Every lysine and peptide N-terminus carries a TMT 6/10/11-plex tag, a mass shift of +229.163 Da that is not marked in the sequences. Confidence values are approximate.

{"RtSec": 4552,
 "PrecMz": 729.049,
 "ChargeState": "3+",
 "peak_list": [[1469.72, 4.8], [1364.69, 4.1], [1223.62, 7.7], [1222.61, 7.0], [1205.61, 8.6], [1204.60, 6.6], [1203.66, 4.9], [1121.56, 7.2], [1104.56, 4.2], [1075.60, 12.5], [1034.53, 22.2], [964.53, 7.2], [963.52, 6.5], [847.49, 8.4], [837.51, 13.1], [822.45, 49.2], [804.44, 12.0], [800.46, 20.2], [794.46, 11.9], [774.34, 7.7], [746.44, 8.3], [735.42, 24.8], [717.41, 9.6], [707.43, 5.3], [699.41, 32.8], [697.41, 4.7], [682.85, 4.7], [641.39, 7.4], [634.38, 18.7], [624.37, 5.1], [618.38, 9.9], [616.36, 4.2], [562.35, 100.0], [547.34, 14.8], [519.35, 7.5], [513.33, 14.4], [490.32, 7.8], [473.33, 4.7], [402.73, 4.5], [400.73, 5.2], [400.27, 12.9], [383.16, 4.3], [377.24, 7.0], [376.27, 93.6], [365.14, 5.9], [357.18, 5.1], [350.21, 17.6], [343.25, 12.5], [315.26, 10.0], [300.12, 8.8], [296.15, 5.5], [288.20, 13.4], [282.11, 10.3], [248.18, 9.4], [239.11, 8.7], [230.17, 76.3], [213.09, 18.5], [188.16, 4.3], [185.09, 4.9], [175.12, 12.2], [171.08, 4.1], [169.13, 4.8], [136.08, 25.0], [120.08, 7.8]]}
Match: LGFSTSPDSTYTHWK
Conf.: 0.99
Modified residues: only the fixed ones | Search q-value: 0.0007 | Observed mass: 2184.125 Da
Labelled peaks: 120.08 -> F immonium, 136.08 -> Y immonium, 185.09 -> int(SP), 213.09 -> int(PD), 230.17 -> cleaved tag, 239.11 -> int(TH), 282.11 -> int(SPD-H2O), 300.12 -> int(SPD), 315.26 -> a(1), 343.25 -> b(1), 350.21 -> y(3)^2, 376.27 -> y(1), 400.27 -> b(2), 400.73 -> y(4)^2, 519.35 -> a(3), 547.34 -> b(3), 562.35 -> y(2), 616.36 -> b(4)-H2O, 634.38 -> b(4), 699.41 -> y(3), 707.43 -> a(5), 717.41 -> b(5)-H2O, 735.42 -> b(5), 794.46 -> a(6), 800.46 -> y(4), 804.44 -> b(6)-H2O, 822.45 -> b(6), 963.52 -> y(5), 964.53 -> y(5) isotope, 1034.53 -> b(8), 1121.56 -> b(9), 1204.60 -> b(10)-H2O, 1205.61 -> b(10)-H2O isotope, 1222.61 -> b(10), 1223.62 -> b(10) isotope

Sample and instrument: Sample origin: Drosophila melanogaster. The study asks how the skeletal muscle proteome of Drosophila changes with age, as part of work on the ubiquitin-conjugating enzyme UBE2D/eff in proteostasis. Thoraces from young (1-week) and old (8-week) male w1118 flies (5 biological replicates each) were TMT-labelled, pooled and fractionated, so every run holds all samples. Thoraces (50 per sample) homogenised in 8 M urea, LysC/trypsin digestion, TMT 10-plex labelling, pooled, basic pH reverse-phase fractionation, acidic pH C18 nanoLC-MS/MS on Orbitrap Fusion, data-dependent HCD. Recorded for this sample: run type: fraction series; strain: w1118; material: thorax (skeletal muscle), male; mixed conditions: age 1 week and 8 weeks; fraction: 7. Digest: trypsin. Fragmentation: HCD; instrument: Orbitrap Fusion.